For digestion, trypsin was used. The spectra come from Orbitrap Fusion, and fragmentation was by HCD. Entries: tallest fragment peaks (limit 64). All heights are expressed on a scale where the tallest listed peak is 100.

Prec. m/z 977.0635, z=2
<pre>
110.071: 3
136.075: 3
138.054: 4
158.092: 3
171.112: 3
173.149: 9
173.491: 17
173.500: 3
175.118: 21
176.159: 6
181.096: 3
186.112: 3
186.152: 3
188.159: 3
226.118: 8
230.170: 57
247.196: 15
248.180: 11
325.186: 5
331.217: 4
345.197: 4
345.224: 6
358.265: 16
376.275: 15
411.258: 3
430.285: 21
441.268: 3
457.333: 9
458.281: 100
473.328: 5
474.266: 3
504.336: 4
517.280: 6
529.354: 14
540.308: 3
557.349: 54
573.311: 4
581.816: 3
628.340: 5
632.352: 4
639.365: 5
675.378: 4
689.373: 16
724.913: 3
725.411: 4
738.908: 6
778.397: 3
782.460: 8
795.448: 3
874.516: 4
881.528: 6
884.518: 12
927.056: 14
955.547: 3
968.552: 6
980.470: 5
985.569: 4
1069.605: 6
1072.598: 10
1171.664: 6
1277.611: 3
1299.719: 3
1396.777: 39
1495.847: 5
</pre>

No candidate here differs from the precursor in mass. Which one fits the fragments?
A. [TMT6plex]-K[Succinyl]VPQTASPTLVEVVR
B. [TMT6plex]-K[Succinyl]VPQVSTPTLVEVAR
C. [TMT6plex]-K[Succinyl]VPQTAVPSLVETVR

[TMT6plex]-K[Succinyl]VPQVSTPTLVEVAR, candidate B. A count of matched b and y ions gives 8 for A, 16 for B and 8 for C.

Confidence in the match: highly likely, 90%
Identified fragments:
ion	m/z
b1	458.281
cleaved tag	230.170
b2	557.349
y13	1396.777
y1	175.118
a1	430.285
a2	529.354
y8	884.518
y10	1072.598
b4	782.460
PQ internal	226.118
b6	968.552
y3	345.224
y11	1171.664
b7	1069.605
b5	881.528
VPQ internal	325.186
y14	1495.847
y9	985.569
y12	1299.719
LVEV internal	441.268
VA internal	171.112
y4	474.266
y1-NH3	158.092
PTLV internal	411.258